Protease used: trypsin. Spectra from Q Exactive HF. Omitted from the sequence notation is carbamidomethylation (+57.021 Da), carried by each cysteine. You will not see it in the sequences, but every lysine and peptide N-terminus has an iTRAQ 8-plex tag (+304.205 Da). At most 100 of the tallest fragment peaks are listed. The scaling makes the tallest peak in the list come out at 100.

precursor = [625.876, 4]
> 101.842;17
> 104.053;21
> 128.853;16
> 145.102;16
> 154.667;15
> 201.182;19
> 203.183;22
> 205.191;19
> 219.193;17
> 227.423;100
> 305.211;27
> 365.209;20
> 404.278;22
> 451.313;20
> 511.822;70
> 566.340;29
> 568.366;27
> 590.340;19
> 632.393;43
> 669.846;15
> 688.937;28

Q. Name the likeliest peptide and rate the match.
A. {"VADKIQLISNMLDK": 0.99}

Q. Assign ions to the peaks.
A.
451.31,y1
566.34,y2
404.28,b1
590.34,b3
511.82,b4^2
568.37,b5^2
632.39,b6^2
688.94,b7^2
104.05,imm M
305.21,intact tag

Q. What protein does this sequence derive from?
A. Phosphoglycerate kinase (PGK1, A0A452E122), residues 224 to 237.

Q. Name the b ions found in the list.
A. b1, b3, b4, b5, b6 and b7.

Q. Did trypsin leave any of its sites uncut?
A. Cleavage did not occur after K4; the total is 1.